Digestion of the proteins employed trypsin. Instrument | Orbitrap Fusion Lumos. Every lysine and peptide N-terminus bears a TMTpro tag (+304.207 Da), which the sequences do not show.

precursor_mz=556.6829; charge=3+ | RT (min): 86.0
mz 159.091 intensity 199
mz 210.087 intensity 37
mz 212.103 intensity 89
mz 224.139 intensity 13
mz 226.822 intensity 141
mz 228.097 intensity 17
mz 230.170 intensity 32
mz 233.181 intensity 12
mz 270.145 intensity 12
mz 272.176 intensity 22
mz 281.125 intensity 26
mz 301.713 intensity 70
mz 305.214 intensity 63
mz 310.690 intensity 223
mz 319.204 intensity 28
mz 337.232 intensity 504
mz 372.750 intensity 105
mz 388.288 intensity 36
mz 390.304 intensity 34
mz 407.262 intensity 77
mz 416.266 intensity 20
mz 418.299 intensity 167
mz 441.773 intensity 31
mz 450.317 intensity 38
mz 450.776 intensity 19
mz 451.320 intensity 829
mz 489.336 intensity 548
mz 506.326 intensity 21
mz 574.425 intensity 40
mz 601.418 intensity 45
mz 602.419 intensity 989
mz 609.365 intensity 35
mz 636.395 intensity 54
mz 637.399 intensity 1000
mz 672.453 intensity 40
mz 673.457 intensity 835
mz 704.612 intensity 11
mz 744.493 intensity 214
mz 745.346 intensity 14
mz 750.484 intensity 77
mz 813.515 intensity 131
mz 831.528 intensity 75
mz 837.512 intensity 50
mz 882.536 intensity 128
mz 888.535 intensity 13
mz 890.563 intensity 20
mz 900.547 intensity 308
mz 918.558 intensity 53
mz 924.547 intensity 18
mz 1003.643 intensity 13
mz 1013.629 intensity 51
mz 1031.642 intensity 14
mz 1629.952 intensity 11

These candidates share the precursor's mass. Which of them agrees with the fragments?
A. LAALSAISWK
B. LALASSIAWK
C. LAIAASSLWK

It's C: LAIAASSLWK. A count of matched b and y ions gives 9 for A, 8 for B and 14 for C.

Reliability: near certain
Identified fragments:
y2 637.399
b3 602.419
b4 673.457
y1 451.320
b2 489.336
b7-H2O 900.547
y2-NH3++ 310.690
b5 744.493
Imm-W 159.091
b1 418.299
b6-H2O 813.515
y3 750.484
b6 831.528
whole tag 305.214
b7 918.558
b8-H2O 1013.629
y4 837.512
a3 574.425
a1 390.304
y2++ 319.204
a7 890.563
y5 924.547
b8 1031.642
a8 1003.643